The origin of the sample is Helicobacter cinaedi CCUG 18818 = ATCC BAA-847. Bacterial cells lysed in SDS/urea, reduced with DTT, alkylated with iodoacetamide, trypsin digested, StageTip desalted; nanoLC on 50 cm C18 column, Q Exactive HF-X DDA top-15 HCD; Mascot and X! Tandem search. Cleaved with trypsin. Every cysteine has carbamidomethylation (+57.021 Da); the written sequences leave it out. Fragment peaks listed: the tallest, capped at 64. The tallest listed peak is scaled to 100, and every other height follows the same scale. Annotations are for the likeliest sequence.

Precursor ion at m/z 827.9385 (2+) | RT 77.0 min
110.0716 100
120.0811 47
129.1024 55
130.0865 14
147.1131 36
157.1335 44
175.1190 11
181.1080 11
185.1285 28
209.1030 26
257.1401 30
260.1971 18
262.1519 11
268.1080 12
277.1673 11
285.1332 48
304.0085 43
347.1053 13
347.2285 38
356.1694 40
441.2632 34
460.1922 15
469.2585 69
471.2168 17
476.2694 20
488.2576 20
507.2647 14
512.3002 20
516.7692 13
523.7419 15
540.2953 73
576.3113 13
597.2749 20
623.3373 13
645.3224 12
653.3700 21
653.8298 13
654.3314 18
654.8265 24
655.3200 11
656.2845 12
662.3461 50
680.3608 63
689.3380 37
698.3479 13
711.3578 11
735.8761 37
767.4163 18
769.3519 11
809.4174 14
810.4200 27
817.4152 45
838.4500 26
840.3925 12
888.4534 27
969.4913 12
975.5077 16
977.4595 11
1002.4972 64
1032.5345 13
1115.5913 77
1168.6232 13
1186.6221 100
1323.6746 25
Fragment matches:
m/z 147.1131: y1
m/z 260.1971: y2
m/z 347.2285: y3
m/z 476.2694: y4
m/z 623.3373: y5
m/z 680.3608: y6
m/z 817.4152: y7
m/z 888.4534: y8
m/z 1002.4972: y9
m/z 1115.5913: y10
m/z 1186.6221: y11
m/z 1323.6746: y12
m/z 662.3461: y12^2
m/z 735.8761: y13^2
m/z 185.1285: b2
m/z 469.2585: b4
m/z 540.2953: b5
m/z 653.3700: b6
m/z 767.4163: b7
m/z 838.4500: b8
m/z 975.5077: b9
m/z 488.2576: b9^2
m/z 1032.5345: b10
m/z 516.7692: b10^2
m/z 654.8265: b12^2
m/z 698.3479: b13^2
m/z 129.1024: y1-H2O
m/z 130.0865: y1-NH3
m/z 1168.6232: y11-H2O
m/z 653.8298: y12-NH3^2
m/z 689.3380: b13-H2O^2
m/z 157.1335: a2
m/z 441.2632: a4
m/z 512.3002: a5
m/z 181.1080: internal HA-CO
m/z 209.1030: internal HA
m/z 257.1401: internal FH-CO
m/z 285.1332: internal FH
m/z 356.1694: internal FHA
m/z 110.0716: H immonium
m/z 120.0811: F immonium
m/z 654.3314: y12-NH3^2 M+1
Top candidate: AIFHALNAHGFESLK
Confidence in the match: high, 99%
Chemical formula: C77H115N21O20 | Explained intensity: 82% | Bond coverage: 13 of 14 | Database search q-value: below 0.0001 | From protein: Phosphoribosylformylglycinamidine synthase subunit PurS (purS, A0AAI8MMV0) | Location: 20-34 | Species: Helicobacter cinaedi | Stretches of unproven order: A1-I2